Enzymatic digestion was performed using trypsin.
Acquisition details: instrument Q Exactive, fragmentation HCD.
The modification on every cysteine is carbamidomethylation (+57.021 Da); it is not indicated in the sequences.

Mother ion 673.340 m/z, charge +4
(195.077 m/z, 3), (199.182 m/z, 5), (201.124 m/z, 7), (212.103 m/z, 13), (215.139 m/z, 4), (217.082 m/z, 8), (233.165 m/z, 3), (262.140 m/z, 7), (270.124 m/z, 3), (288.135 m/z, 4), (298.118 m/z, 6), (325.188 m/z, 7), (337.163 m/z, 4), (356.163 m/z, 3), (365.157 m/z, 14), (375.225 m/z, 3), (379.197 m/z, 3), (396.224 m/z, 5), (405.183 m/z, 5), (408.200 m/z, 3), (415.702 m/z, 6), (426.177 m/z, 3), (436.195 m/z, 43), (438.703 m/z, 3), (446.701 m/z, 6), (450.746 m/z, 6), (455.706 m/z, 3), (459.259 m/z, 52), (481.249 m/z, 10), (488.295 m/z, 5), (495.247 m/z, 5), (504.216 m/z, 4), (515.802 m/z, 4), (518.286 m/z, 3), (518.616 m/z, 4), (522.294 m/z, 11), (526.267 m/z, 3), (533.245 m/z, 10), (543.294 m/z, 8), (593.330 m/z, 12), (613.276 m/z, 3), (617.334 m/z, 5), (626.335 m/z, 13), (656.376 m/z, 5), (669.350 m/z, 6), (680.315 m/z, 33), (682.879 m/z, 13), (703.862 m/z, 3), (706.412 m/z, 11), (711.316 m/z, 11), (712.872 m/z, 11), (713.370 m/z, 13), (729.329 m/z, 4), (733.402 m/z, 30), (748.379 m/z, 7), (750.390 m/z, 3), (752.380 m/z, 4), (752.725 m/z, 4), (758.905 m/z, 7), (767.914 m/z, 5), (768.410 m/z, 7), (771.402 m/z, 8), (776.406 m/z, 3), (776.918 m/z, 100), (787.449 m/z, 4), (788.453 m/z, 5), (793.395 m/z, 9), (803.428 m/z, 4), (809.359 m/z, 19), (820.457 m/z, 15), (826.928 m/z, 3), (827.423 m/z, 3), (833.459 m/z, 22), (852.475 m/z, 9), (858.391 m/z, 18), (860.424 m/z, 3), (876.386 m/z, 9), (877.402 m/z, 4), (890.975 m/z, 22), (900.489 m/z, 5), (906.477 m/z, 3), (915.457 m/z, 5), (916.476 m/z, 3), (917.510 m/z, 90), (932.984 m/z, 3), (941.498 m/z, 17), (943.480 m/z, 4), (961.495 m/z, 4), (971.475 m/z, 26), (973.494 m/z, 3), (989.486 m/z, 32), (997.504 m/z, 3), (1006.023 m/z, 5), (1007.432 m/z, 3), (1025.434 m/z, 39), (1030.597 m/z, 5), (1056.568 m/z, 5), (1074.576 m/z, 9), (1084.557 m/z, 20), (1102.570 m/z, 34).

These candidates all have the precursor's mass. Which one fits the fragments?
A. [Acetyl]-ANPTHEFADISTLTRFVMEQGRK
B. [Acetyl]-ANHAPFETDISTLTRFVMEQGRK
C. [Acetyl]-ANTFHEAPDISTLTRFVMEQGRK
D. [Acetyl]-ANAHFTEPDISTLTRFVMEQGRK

It is B, [Acetyl]-ANHAPFETDISTLTRFVMEQGRK.

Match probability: 99%
Assignments: internal IS = 201.124, internal TL = 215.139, internal TD = 217.082, a3 = 337.163, b3 = 365.157, b7++ = 405.183, a4 = 408.200, b4 = 436.195, b8-H2O++ = 446.701, b8++ = 455.706, y4 = 488.295, b9-H2O++ = 504.216, y13+++ = 518.286, y13+++ isotope = 518.616, b5 = 533.245, b11++ = 613.276, y5 = 617.334, y10++ = 626.335, b6 = 680.315, y11++ = 682.879, y12++ = 733.402, y6 = 748.379, y13-H2O++ = 767.914, y13-NH3++ = 768.410, y13++ = 776.918, b7 = 809.359, y14++ = 833.459, y15++ = 890.975, y16-NH3++ = 932.984, y16++ = 941.498, y17-NH3++ = 997.504, y17++ = 1006.023, b9-H2O = 1007.432, b9 = 1025.434
Looks chimeric with: EWQERFLIPNLAFIDK/3 at m/z 673.70, with y2 = 262.140, y3 = 375.225, y4 = 522.294, y5 = 593.330, y6 = 706.412, b5 = 729.329, y7 = 820.457, y8 = 917.510, b7 = 989.486, y9 = 1030.597, b8 = 1102.570